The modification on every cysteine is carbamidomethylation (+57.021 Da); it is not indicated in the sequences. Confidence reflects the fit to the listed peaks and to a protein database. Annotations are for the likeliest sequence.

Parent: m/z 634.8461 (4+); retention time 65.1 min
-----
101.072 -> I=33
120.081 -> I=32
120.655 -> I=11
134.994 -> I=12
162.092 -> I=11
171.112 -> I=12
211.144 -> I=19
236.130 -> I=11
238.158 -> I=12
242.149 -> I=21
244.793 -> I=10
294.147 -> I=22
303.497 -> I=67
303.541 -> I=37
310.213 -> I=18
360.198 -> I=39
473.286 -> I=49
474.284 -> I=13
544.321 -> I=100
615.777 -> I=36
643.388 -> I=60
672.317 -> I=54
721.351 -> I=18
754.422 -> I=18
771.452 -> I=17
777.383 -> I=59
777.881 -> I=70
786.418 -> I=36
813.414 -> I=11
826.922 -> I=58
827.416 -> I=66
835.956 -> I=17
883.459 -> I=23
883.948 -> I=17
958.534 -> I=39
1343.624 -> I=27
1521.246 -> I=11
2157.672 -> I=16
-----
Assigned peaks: no assignments
Hits: no reliable match

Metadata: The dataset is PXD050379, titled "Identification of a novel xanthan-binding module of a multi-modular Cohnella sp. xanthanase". Taxonomy: Cohnella sp. Sample details: strain: 56 VKM B-36720; genome: JAZDQE000000000; material: culture supernatant (secretome); extract: in-gel tryptic digest. enzyme=trypsin. Acquired on Q Exactive HF with HCD.